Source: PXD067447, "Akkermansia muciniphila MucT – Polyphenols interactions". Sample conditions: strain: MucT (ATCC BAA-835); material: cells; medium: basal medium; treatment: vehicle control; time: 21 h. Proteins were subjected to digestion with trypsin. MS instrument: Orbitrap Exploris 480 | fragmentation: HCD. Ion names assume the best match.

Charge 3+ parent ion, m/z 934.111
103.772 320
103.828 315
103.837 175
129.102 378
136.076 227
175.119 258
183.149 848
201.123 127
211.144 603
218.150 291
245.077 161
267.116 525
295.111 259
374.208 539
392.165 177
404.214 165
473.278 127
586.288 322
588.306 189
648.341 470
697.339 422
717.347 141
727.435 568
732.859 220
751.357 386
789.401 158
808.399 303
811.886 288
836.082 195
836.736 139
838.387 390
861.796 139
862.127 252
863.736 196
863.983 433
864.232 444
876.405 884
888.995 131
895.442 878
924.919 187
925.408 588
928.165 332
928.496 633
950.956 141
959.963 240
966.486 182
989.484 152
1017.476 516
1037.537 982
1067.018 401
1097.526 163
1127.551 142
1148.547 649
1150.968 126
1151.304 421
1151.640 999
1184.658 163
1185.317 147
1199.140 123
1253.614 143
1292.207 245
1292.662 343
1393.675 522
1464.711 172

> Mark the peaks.
895.442 y(17) 2+, 1148.547 y(21) 2+, 374.208 int(YPI), 267.116 a(2), 1393.675 y(13), 1017.476 y(19) 2+, 697.339 y(13) 2+, 1067.018 y(20) 2+, 838.387 y(8), 751.357 y(7), 295.111 b(2), 175.119 y(1), 959.963 y(18) 2+, 136.076 imm Y, 732.859 y(14) 2+, 836.082 y(23) 3+, 588.306 int(PIYVD), 966.486 y(9), 392.165 b(3), 1464.711 y(14), 1097.526 y(10), 789.401 y(15) 2+, 1253.614 y(23) 2+, 717.347 int(PIYVDE), 950.956 y(18)-H2O 2+, 473.278 int(PIYV)

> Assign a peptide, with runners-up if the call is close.
1. MYPIYVDEPDIAPAQMKSPGFSGMR, 0.99